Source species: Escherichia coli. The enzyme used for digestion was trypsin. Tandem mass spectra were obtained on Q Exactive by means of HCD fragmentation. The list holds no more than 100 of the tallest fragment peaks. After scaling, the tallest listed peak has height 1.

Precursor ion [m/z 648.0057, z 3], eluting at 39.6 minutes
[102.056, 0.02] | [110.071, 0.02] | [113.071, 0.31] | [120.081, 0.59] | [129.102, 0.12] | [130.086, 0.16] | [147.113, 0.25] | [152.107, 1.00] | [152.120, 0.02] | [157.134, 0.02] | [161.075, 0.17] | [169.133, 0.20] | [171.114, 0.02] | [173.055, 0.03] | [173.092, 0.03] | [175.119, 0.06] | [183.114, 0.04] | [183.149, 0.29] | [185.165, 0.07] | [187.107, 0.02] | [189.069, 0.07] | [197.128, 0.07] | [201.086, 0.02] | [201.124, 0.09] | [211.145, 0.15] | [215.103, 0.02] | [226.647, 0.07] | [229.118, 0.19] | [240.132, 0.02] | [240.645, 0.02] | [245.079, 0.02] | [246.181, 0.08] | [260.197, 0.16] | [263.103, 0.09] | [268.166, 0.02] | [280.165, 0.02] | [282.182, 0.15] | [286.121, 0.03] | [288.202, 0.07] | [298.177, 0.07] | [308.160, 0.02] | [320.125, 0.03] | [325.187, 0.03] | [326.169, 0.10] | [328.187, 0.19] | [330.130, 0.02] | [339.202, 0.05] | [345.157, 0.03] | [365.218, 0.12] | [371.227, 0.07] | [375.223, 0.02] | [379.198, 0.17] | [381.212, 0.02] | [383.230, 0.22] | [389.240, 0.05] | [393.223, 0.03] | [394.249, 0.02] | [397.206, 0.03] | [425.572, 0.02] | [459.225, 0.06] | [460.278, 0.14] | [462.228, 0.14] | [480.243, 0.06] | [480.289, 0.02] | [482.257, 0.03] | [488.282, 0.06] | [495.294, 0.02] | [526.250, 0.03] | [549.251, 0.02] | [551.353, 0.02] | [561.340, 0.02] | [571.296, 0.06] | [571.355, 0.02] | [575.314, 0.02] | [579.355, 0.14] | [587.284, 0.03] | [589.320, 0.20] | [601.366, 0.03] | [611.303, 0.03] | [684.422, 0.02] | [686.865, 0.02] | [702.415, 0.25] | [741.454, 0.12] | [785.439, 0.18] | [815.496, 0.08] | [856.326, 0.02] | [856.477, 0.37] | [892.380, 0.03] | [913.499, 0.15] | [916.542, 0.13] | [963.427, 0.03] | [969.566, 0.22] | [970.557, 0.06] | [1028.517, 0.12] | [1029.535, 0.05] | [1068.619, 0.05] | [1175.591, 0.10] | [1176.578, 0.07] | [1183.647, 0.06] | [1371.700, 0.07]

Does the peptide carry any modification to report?
Yes, it carries crotonylation on K13.

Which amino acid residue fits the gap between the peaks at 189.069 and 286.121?
The interval measures 97.052 and matches proline (P), residue mass 97.053.

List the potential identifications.
GMPIATPVFDGAK(cr)EAEIK (prob. 99%)

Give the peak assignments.
y_1 147.113
y_2 260.197
y_3 389.240
y_4 460.278
y_5 589.320
y_6 785.439
y_6++ 393.223
y_7 856.477
y_8 913.499
y_9 1028.517
y_10 1175.591
y_12 1371.700
b_2 189.069
b_3 286.121
b_6 571.296
y_1-H2O 129.102
y_1-NH3 130.086
y_3-H2O 371.227
a_2 161.075
internal TPV-H2O 280.165
internal PIA 282.182
internal TPV 298.177
internal FDG 320.125
internal GAK(cr) 325.187
internal EAE 330.130
internal AK(cr)E-H2O 379.198
internal PIAT 383.230
internal AK(cr)E 397.206
internal PVFD 459.225
internal K(cr)EAE 526.250
internal PVFDGA 587.284
E immonium 102.056
F immonium 120.081

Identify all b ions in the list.
b2, b3 and b6.

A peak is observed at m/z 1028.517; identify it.
The peak at m/z 1028.517 comes from y_9, that is, the last 9 residues (DGAKEAEIK), charge 1+.

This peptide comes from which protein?
DNA-directed RNA polymerase subunit beta (rpoB, P0A8V4), residues 1179 to 1196.

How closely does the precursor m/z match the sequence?
Against the calculated m/z of 648.0045, the error is +1.8 ppm.